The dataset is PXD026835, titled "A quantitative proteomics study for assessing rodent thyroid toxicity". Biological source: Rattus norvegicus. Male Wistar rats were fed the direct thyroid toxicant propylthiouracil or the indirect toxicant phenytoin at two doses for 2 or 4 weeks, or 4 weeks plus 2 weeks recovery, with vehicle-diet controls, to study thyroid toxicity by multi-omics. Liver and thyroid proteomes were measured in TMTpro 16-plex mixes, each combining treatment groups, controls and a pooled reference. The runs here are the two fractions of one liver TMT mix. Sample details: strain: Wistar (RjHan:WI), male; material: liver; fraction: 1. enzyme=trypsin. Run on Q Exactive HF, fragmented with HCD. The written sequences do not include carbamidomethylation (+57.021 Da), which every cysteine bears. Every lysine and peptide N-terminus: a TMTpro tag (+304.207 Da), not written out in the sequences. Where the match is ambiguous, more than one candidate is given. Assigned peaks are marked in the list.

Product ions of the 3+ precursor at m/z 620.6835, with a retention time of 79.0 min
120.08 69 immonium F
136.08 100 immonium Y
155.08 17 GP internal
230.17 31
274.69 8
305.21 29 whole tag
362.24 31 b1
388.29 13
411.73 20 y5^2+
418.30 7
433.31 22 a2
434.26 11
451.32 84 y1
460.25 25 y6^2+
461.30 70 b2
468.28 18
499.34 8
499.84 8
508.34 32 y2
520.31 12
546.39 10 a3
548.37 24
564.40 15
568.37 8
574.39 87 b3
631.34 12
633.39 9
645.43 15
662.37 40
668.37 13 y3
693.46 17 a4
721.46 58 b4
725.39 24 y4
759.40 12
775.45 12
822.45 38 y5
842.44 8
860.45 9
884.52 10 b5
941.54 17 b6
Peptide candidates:
#1 GVLFYGPPGCGK [almost certain, 99%]
Formula: C74[13C]14H136N16[15N]4O21S
Calculated monoisotopic mass: 1859.0261 Da
Bond coverage: 11 of 11
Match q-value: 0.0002
Protein: Transitional endoplasmic reticulum ATPase (Vcp, P46462)
Taxon: Rattus norvegicus
Neutral mass: 1859.029 Da
Stretches of unproven order: none